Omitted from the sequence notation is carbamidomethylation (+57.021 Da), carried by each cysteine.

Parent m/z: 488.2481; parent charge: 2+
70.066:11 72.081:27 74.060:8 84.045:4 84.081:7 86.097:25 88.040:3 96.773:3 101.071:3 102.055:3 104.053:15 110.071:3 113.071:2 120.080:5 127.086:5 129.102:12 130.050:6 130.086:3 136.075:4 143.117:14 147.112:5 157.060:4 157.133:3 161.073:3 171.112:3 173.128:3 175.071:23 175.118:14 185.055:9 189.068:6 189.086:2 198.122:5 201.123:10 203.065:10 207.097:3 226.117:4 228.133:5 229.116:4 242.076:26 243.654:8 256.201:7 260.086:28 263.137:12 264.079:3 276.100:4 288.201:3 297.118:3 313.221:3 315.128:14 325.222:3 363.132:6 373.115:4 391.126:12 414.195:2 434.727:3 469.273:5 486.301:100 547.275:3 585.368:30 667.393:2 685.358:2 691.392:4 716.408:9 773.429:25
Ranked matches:
- DSGMVPITR (very strong)
Monoisotopic mass: 974.4855 Da; Share of listed intensity explained: 69%; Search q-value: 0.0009; Precursor neutral mass: 974.482 Da; Order taken from the database: D1-S2, P6-T8
Ions assigned:
175.118: y1
486.301: y4
243.654: y4²⁺
585.368: y5
716.408: y6
773.429: y7
203.065: b2
260.086: b3
391.126: b4
469.273: y4-NH3
185.055: b2-H2O
242.076: b3-H2O
373.115: b4-H2O
88.040: a1
175.071: a2
363.132: a4
161.073: int. GM-CO
189.068: int. GM
276.100: int. SGM
70.066: imm P
72.081: imm V
74.060: imm T
86.097: imm L/I
104.053: imm M

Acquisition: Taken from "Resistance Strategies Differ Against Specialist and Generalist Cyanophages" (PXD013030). Experimental condition: organism: Synechococcus; treatment: cyanophage infection. Digestion enzyme: trypsin. Recorded with HCD fragmentation (instrument: Q Exactive).